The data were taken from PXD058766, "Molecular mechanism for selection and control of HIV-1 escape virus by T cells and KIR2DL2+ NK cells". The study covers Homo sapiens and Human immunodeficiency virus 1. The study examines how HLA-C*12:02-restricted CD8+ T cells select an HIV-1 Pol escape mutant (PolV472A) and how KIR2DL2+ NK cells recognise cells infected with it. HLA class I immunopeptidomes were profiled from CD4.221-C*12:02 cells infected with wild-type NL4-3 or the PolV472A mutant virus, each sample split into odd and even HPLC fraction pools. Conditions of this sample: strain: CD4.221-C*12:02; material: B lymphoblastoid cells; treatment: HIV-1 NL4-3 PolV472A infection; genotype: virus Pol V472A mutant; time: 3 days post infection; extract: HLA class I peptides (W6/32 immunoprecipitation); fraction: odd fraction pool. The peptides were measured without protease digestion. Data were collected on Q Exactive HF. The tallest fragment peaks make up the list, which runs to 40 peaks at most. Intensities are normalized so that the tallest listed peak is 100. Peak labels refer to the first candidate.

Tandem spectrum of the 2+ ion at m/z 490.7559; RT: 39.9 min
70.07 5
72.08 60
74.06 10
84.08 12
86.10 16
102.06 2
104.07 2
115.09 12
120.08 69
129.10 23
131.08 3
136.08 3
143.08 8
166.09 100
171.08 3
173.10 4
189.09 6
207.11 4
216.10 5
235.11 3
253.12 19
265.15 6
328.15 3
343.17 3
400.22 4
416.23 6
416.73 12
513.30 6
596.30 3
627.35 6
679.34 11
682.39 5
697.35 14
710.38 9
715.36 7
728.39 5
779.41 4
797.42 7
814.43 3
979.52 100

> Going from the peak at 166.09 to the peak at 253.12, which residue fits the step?
gap=87.03; residue=serine (S); residue mass=87.03

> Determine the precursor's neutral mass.
By the relation M = (m/z − 1.00728) × 2, M is 979.497 Da.

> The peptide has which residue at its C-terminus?
F, that is, phenylalanine.

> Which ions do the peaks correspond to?
y1 +F: 166.09
y2 +S: 253.12
b2 +AA: 143.08
b4 +KE: 400.22
b5 +L: 513.30
b6 +N: 627.35
b7 +T: 728.39
y2-H2O: 235.11
b7-H2O: 710.38
b8-H2O: 797.42
a2: 115.09
internal-TS-H2O: 171.08
internal-TS: 189.09
internal-NT: 216.10
immonium T: 74.06
immonium K-NH3: 84.08
immonium L/I: 86.10
immonium E: 102.06
immonium F: 120.08

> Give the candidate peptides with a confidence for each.
- AAKELNTSF | secure

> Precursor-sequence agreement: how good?
The m/z should be 490.7560 in theory, so the error is -0.2 ppm.